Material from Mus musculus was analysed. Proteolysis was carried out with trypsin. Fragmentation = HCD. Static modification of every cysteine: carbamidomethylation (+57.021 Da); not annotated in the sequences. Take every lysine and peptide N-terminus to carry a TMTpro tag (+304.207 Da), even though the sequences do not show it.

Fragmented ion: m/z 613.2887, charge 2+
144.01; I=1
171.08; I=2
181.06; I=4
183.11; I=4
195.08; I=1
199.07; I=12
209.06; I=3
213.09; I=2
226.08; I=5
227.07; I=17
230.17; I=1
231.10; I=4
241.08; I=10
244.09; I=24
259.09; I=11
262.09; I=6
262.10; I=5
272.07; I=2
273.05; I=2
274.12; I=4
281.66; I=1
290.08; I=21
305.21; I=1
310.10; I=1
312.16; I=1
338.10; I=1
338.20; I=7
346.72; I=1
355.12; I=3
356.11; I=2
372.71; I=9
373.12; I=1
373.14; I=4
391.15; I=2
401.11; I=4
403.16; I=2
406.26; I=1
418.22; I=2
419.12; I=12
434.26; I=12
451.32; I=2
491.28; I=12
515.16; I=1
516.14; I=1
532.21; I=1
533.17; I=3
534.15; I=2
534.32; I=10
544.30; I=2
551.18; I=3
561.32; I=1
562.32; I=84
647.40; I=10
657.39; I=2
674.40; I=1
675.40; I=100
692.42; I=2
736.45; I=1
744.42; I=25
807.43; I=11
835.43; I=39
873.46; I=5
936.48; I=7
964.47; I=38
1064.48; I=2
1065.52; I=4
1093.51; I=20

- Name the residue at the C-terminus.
  Asparagine, symbol N.

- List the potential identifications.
  1) EGALCEEN: secure

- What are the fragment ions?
  675.40,b4+
562.32,b3+
835.43,b5+
964.47,b6+
244.09,y2-H2O+
290.08,int. CE
1093.51,b7+
434.26,b1+
491.28,b2+
419.12,int. CEE
807.43,a5+
259.09,int. EE
241.08,int. EE-H2O
534.32,a3+
647.40,a4+
936.48,a6+
262.09,int. CE-CO
262.10,y2+
1065.52,a7+
401.11,int. CEE-H2O
373.14,y3-H2O+
231.10,int. EE-CO
274.12,int. LC
533.17,y4-H2O+
551.18,y4+
272.07,int. CE-H2O
403.16,int. LCE
534.15,y4-NH3+
544.30,b3-H2O+
391.15,y3+
657.39,b4-H2O+
305.21,intact tag
406.26,a1+
532.21,int. LCEE

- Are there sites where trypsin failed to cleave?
  No site was missed.

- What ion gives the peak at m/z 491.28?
  m/z 491.28, ion b2+, the first 2 residues (EG), charge 1+.

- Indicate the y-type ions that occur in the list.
  y2, y3 and y4.

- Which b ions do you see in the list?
  b1, b2, b3, b4, b5, b6 and b7.